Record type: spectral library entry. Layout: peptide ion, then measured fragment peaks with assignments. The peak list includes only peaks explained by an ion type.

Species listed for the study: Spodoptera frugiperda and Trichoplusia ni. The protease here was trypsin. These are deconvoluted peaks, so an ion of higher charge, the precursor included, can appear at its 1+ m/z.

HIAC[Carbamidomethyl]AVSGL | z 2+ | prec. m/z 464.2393
110.072 853 imm. H
117.066 137 internal SG-CO
132.102 999 y_1
133.043 55 imm. C(cam)
145.061 397 internal SG
171.113 102 y_2-H2O
187.108 68 internal VS
189.123 809 y_2
223.155 624 a_2
232.075 55 internal AC[Carbamidomethyl]
241.613 121 b_4(2+)
251.150 631 b_2
258.145 78 y_3-H2O
276.156 292 y_3
303.113 97 internal AC[Carbamidomethyl]A
304.176 218 b_3-H2O
322.188 163 b_3
454.222 65 a_4
482.219 403 b_4
525.260 188 a_5
553.255 701 b_5
624.328 130 a_6
652.323 171 b_6
721.344 71 b_7-H2O
Probability: 99%

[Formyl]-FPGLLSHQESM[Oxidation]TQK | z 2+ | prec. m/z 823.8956
110.072 85 imm. H
120.081 19 imm. F
129.102 134 y_1-H2O
130.086 74 y_1-NH3
147.113 111 y_1
155.081 64 internal PG
225.098 55 internal SH
230.114 37 internal TQ
257.161 51 y_2-H2O
258.145 96 y_2-NH3
266.125 28 internal HQ
268.165 85 internal PGL
273.123 341 b_2
275.171 50 y_2
302.147 25 a_3
330.145 999 b_3
353.156 34 internal SHQ
376.219 70 y_3
381.250 23 internal PGLL
415.234 124 a_4
443.229 276 b_4
459.256 23 y_4-CH4SO
466.240 19 internal LSHQ
468.283 19 internal PGLLS
482.199 38 internal SHQE
523.254 20 y_4
556.314 43 b_5
610.286 43 y_5
675.330 49 y_6-CH4SO
739.328 48 y_6
762.392 31 b_7-H2O
803.388 51 y_7-CH4SO
850.363 32 y_7-NH3
867.387 55 y_7
908.462 49 b_8
940.448 121 y_8-CH4SO
1004.447 109 y_8
1027.480 194 y_9-CH4SO
1037.504 60 b_9
1074.460 23 y_9-NH3
1091.478 106 y_9
1106.527 30 b_10-H2O
1124.537 37 b_10
1140.563 116 y_10-CH4SO
1186.546 22 y_10-H2O
1204.563 71 y_10
1310.670 31 y_12-CH4SO
1317.646 19 y_11
1407.723 77 y_13-CH4SO
1471.724 48 y_13
1646.783 73 prec
Probability: 90%

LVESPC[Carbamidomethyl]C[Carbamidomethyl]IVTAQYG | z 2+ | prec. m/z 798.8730
133.043 45 imm. C(cam)
136.076 999 imm. Y
185.165 284 a_2
213.160 224 b_2
239.103 316 y_2
301.152 118 internal TAQ
342.203 57 b_3
349.151 103 y_3-H2O
350.131 44 y_3-NH3
367.160 37 y_3
418.121 163 internal PC[Carbamidomethyl]C[Carbamidomethyl]
429.236 41 b_4
531.205 187 internal PC[Carbamidomethyl]C[Carbamidomethyl]I
630.272 131 internal PC[Carbamidomethyl]C[Carbamidomethyl]IV
846.349 130 b_7
959.432 109 b_8
Probability: 99%

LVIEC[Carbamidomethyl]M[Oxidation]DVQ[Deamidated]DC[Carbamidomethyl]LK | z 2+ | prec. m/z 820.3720
129.102 155 y_1-H2O
130.086 108 y_1-NH3
133.043 132 imm. C(cam)
147.113 242 y_1
185.165 968 a_2
213.160 999 b_2
215.139 457 internal IE-CO
229.118 50 internal VQ[Deamidated]
243.135 210 internal IE
260.197 86 y_2
326.244 97 b_3
342.201 49 internal VIE
403.162 69 internal IEC[Carbamidomethyl]
420.228 277 y_3
423.101 75 internal C[Carbamidomethyl]M[Oxidation]D
535.255 252 y_4
646.285 49 y_5-H2O
664.297 354 y_5
763.366 201 y_6
878.391 288 y_7
961.428 145 y_8-CH4SO
1025.430 121 y_8
1121.458 243 y_9-CH4SO
1185.458 297 y_9
1250.501 243 y_10-CH4SO
1314.502 140 y_10
1363.587 151 y_11-CH4SO
1427.588 60 y_11
Probability: 99%